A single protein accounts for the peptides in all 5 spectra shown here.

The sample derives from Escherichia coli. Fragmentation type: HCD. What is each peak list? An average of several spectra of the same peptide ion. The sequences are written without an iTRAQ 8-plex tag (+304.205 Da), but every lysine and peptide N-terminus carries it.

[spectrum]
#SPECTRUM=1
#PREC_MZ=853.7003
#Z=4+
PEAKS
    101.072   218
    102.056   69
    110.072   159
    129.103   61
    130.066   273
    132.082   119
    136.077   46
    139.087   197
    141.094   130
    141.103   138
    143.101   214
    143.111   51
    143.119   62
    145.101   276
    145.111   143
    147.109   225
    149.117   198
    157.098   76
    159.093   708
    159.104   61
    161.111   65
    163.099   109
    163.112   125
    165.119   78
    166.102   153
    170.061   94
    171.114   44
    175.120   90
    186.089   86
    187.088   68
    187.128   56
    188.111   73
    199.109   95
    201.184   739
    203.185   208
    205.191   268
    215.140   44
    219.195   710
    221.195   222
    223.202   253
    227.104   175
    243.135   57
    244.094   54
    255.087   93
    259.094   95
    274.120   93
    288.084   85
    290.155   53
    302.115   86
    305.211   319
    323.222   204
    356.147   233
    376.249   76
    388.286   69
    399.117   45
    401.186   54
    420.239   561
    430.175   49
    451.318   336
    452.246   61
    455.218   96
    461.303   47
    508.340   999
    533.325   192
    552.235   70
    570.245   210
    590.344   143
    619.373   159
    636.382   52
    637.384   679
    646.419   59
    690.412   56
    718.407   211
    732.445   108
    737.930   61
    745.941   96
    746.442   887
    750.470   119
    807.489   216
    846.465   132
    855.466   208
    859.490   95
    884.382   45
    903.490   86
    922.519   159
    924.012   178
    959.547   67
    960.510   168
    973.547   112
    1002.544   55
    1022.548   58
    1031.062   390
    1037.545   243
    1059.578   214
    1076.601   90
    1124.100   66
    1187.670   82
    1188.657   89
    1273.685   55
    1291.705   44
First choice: DLGQQGGVKPEEVDWQDN[Deamidated]GLEGK, probability 99%
Assignments:
| m/z | ion |
|---|---|
| 508.340 | y2+ |
| 746.442 | b9++ |
| 159.093 | immonium W |
| 637.384 | y3+ |
| 420.239 | b1+ |
| 1031.062 | b14++ |
| 451.318 | y1+ |
| 305.211 | intact tag |
| 1037.545 | y7+ |
| 356.147 | PEE internal |
| 101.072 | immonium Q |
| 807.489 | y5+ |
| 1059.578 | b8+ |
| 718.407 | b4+ |
| 570.245 | PEEVD internal |
| 533.325 | b2+ |
| 924.012 | b12++ |
| 227.104 | PE internal |
| 960.510 | b7+ |
| 619.373 | y3-H2O+ |
| 922.519 | y6+ |
| 590.344 | b3+ |
| 846.465 | b5+ |
| 750.470 | y4+ |
| 973.547 | b13++ |
| 455.218 | PEEV internal |
| 199.109 | PE-CO internal |
| 859.490 | b11++ |
| 259.094 | EE internal |
| 274.120 | DW-CO internal |
| 186.089 | GQ internal |
| 302.115 | DW internal |
| 903.490 | b6+ |
| 288.084 | DN[Deamidated]G internal |
| 157.098 | GV internal |
| 102.056 | immonium E |
| 1124.100 | b15++ |
| 143.119 | LG-CO internal |
| 737.930 | b9-NH3++ |
| 129.103 | GV-CO internal |
| 646.419 | GGVK internal |
| 1022.548 | b14-NH3++ |
| 243.135 | LE internal |
| 690.412 | a4+ |
| 244.094 | QD internal |
| 401.186 | VDW internal |
| 430.175 | DWQ internal |
| 215.140 | LE-CO internal |
| 171.114 | LG internal |

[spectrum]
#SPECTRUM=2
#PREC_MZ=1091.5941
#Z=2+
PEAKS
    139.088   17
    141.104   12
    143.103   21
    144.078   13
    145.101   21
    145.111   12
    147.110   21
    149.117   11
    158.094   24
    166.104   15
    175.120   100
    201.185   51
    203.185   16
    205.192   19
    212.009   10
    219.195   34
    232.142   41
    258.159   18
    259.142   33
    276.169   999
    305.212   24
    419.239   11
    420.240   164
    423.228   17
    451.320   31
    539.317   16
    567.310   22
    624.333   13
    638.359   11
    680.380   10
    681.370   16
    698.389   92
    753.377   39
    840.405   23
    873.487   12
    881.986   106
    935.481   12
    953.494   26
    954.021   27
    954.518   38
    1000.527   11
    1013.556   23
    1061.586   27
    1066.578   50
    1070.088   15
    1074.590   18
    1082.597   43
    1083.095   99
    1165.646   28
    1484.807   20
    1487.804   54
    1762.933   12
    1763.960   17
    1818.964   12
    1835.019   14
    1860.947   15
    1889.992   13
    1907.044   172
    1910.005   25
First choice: DFGESLLVYRPPIDTR, probability 99%
Assignments:
| m/z | ion |
|---|---|
| 276.169 | y2+ |
| 1907.044 | b14+ |
| 420.240 | b1+ |
| 881.986 | y15++ |
| 175.120 | y1+ |
| 1083.095 | p-NH3++ |
| 698.389 | y6+ |
| 1066.578 | b7+ |
| 1082.597 | p-H2O++ |
| 753.377 | b4+ |
| 954.518 | b14++ M+1 |
| 259.142 | y2-NH3+ |
| 1165.646 | b8+ |
| 954.021 | b14++ |
| 953.494 | b6+ |
| 158.094 | y1-NH3+ |
| 305.212 | intact tag |
| 840.405 | b5+ |
| 567.310 | b2+ |
| 1484.807 | b10+ |
| 258.159 | y2-H2O+ |
| 423.228 | PPID internal |
| 681.370 | y6-NH3+ |
| 539.317 | a2+ |
| 1889.992 | b14-NH3+ |
| 624.333 | b3+ |
| 935.481 | b6-H2O+ |
| 419.239 | VYR internal |
| 1000.527 | y8-NH3+ |
| 680.380 | y6-H2O+ |

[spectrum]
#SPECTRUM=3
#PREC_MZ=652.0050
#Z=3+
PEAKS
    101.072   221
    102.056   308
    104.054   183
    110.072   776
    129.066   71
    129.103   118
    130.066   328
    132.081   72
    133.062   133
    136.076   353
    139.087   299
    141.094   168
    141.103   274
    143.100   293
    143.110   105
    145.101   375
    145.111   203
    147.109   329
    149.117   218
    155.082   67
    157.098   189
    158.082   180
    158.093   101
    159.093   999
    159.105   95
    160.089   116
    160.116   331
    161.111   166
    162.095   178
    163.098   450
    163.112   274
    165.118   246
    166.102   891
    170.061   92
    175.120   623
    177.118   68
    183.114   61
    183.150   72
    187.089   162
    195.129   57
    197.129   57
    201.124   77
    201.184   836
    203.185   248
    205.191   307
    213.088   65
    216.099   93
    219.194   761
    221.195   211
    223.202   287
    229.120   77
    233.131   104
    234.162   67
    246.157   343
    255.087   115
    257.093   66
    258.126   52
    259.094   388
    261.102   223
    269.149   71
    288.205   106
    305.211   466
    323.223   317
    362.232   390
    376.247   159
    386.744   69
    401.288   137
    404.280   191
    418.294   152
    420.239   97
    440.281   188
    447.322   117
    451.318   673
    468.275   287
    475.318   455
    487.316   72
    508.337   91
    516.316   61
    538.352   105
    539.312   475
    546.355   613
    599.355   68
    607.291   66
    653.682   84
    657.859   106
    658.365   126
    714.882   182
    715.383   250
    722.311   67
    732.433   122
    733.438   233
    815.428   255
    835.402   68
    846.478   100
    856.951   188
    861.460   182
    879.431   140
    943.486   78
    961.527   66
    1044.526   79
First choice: GIAWNTQSEM[Oxidation]DLLR, probability 99%
Assignments:
| m/z | ion |
|---|---|
| 159.093 | immonium W |
| 175.120 | y1+ |
| 546.355 | b3+ |
| 305.211 | intact tag |
| 475.318 | b2+ |
| 362.232 | b1+ |
| 102.056 | immonium E |
| 815.428 | y7-CH4SO+ |
| 101.072 | immonium Q |
| 104.054 | immonium M |
| 879.431 | y7+ |
| 401.288 | y3+ |
| 732.433 | b4+ |
| 447.322 | a2+ |
| 288.205 | y2+ |
| 158.093 | y1-NH3+ |
| 846.478 | b5+ |
| 1044.526 | y9-CH4SO+ |
| 943.486 | y8-CH4SO+ |
| 599.355 | y5-CH4SO+ |
| 516.316 | y4+ |

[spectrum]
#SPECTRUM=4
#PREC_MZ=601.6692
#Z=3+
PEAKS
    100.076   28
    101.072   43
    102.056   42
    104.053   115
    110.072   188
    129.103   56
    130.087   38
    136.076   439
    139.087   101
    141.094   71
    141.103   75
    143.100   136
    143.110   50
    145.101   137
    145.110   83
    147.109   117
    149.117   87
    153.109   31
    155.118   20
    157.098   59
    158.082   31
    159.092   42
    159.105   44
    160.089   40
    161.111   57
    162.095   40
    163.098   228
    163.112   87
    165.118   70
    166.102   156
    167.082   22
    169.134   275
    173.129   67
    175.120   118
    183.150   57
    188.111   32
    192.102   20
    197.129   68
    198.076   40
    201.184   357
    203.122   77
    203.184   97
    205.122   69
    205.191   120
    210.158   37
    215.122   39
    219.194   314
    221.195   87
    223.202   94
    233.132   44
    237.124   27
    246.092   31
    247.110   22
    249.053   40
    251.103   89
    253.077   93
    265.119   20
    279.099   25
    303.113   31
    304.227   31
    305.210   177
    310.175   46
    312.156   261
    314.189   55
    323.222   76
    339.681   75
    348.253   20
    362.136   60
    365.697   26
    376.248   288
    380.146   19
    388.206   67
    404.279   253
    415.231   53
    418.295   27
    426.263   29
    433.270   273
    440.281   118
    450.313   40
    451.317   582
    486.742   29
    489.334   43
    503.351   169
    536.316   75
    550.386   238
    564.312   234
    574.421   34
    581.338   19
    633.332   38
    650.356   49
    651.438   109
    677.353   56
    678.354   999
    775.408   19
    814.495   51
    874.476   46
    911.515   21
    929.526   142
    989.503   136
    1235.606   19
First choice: AGMNPVDYTVK, probability 99%
Assignments:
| m/z | ion |
|---|---|
| 678.354 | b4+ |
| 451.317 | y1+ |
| 136.076 | immonium Y |
| 376.248 | b1+ |
| 433.270 | b2+ |
| 312.156 | PVD internal |
| 550.386 | y2+ |
| 564.312 | b3+ |
| 305.210 | intact tag |
| 929.526 | y5+ |
| 989.503 | b7+ |
| 104.053 | immonium M |
| 651.438 | y3+ |
| 536.316 | a3+ |
| 362.136 | DYT-H2O internal |
| 677.353 | y9-NH3++ |
| 814.495 | y4+ |
| 650.356 | a4+ |
| 874.476 | b6+ |
| 303.113 | GMN internal |
| 911.515 | y5-H2O+ |
| 348.253 | a1+ |
| 775.408 | b5+ |
| 1235.606 | b9-H2O+ |
| 380.146 | DYT internal |

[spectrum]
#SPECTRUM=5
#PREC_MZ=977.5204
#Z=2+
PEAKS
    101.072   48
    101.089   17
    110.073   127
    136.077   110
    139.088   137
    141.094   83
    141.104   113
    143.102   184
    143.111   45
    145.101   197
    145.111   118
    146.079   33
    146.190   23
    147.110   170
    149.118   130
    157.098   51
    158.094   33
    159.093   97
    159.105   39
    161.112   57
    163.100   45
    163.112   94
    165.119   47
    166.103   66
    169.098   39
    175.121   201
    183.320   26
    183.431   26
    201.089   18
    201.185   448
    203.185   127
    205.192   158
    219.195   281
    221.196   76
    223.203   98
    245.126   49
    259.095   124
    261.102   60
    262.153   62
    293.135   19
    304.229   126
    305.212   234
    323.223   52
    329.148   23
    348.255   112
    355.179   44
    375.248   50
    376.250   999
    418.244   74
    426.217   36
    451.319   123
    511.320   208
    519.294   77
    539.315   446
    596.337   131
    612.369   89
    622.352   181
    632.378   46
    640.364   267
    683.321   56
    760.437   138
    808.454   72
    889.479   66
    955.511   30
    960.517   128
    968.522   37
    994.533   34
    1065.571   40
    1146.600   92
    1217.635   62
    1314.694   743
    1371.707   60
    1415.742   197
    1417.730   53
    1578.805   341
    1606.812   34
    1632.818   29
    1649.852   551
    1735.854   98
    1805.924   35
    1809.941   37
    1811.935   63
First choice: AYTPAWAEQITGVSR, probability 99%
Assignments:
| m/z | ion |
|---|---|
| 376.250 | b1+ |
| 1314.694 | y12+ |
| 539.315 | b2+ |
| 1578.805 | y14+ |
| 640.364 | b3+ |
| 305.212 | intact tag |
| 511.320 | a2+ |
| 175.121 | y1+ |
| 1415.742 | y13+ |
| 622.352 | b3-H2O+ |
| 760.437 | y7+ |
| 960.517 | y9+ |
| 141.104 | PA-CO internal |
| 348.255 | a1+ |
| 136.077 | immonium Y |
| 159.093 | immonium W |
| 1146.600 | y10+ |
| 612.369 | a3+ |
| 519.294 | y5+ |
| 418.244 | y4+ |
| 808.454 | b5+ |
| 889.479 | y8+ |
| 262.153 | y2+ |
| 1217.635 | y11+ |
| 683.321 | PAWAEQ internal |
| 157.098 | GV internal |
| 245.126 | y2-NH3+ |
| 101.072 | immonium Q |
| 632.378 | y6+ |
| 355.179 | PAW internal |
| 1065.571 | b7+ |
| 169.098 | PA internal |
| 968.522 | p-H2O++ |
| 426.217 | PAWA internal |
| 994.533 | b6+ |
| 158.094 | y1-NH3+ |
| 329.148 | AEQ internal |
| 201.089 | AE internal |

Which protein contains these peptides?
Respiratory nitrate reductase 1 alpha chain (narG, P09152).

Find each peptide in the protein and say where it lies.
AYTPAWAEQITGVSR (502-516), AGMNPVDYTVK (676-686), DLGQQGGVKPEEVDWQDNGLEGK (743-765), GIAWNTQSEMDLLR (916-929), DFGESLLVYRPPIDTR (1054-1069).

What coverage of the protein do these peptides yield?
Coverage 6% (79/1247 residues).